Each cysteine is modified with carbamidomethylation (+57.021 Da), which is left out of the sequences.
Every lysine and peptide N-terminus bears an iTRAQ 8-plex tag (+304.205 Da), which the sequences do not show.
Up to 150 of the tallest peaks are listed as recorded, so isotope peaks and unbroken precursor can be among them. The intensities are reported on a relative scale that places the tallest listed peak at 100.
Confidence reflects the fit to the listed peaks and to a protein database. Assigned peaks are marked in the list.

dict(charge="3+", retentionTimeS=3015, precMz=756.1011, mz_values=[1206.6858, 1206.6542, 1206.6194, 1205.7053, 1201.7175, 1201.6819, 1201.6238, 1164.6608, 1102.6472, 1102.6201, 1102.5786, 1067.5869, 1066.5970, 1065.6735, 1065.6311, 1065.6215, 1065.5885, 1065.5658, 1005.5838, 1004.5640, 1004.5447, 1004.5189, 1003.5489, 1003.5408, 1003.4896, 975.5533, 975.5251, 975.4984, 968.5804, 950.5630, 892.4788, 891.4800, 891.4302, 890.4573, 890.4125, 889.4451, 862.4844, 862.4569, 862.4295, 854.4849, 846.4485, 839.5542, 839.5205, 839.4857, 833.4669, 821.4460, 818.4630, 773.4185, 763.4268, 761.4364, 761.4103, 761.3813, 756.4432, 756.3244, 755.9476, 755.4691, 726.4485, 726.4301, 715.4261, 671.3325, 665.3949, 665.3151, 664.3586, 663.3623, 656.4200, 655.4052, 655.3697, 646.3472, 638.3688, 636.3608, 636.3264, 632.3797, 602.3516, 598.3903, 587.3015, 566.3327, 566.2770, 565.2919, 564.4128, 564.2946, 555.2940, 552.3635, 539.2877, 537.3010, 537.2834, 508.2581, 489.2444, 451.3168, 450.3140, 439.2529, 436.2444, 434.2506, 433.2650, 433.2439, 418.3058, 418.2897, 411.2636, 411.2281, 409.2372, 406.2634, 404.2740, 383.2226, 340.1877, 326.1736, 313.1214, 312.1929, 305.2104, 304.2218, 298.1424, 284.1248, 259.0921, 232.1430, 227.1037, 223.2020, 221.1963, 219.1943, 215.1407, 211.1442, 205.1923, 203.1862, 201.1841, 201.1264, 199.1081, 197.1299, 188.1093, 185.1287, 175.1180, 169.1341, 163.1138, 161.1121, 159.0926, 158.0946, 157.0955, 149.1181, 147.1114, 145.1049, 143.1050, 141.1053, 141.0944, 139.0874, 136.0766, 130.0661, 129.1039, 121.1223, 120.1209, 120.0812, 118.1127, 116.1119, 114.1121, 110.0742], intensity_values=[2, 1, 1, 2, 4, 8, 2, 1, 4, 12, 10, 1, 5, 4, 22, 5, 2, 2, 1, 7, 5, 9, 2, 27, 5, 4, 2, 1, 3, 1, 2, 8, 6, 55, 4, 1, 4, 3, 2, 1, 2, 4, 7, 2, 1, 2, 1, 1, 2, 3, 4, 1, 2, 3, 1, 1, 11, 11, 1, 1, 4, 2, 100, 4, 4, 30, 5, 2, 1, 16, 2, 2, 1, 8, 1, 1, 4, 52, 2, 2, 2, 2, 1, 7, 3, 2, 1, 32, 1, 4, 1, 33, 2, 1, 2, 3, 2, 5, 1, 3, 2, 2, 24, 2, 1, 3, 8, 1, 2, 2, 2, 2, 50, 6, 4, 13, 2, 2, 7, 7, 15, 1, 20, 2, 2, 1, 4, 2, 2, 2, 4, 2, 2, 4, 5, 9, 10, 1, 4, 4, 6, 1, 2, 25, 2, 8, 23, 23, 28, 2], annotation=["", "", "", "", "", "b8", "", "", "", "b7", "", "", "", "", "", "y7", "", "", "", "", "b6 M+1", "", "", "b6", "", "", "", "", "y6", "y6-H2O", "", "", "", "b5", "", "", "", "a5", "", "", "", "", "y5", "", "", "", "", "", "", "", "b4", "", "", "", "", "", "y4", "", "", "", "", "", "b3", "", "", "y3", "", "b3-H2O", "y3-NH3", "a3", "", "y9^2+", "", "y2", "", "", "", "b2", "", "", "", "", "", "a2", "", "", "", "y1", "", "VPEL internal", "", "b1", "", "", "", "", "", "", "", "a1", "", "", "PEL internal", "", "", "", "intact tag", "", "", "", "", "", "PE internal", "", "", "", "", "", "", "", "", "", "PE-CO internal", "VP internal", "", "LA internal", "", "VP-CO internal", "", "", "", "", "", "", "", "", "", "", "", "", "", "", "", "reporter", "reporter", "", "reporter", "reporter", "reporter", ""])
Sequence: EMVPELVVPELAGFK (confidence 0.99)
Molecular formula: C91[13C]14H172N22[15N]2O28S
Theoretical neutral mass: 2265.2904 Da
Share of listed intensity explained: 63%
Protein's organism: Felis catus
Order taken from the database: none

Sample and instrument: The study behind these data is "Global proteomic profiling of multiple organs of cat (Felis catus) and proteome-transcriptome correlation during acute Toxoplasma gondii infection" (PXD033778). Sample origin: Felis catus. Recorded for this sample: time: 7 days post-infection. The peptides result from digestion with trypsin. The peptides were measured on TripleTOF 5600.